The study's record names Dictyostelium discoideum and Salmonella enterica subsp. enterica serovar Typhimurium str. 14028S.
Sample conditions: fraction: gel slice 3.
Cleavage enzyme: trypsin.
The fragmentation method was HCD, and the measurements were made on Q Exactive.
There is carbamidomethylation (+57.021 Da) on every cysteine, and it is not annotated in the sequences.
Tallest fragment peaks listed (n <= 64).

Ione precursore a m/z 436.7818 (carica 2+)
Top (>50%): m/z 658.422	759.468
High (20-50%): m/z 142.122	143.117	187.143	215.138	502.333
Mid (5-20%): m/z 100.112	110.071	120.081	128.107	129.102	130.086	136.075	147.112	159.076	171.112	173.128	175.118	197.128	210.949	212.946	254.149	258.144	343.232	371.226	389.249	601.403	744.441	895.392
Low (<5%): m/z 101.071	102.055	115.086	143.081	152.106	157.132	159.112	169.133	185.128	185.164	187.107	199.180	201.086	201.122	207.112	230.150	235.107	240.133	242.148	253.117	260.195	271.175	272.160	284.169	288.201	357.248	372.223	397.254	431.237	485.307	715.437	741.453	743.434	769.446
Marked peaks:
658.422 → y6
759.468 → y7
187.143 → a2
502.333 → y4
215.138 → b2
175.118 → y1
254.149 → b3-18
197.128 → b2-18
389.249 → y3
601.403 → y5
343.232 → a4
258.144 → int(TGV)
371.226 → b4
159.076 → int(TG)
741.453 → y7-18
272.160 → b3
288.201 → y2
372.223 → y3-17
271.175 → y2-17
485.307 → y4-17
240.133 → int(TGV-18)
Proposed peptide: ITGVLTLR (very strong, 99%)
Molecular formula: C39H73N11O11; Backbone bonds with an ion: 7 of 7; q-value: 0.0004; Species: Dictyostelium discoideum; Measured neutral mass: 871.549 Da; Order not fixed by the main ion series: none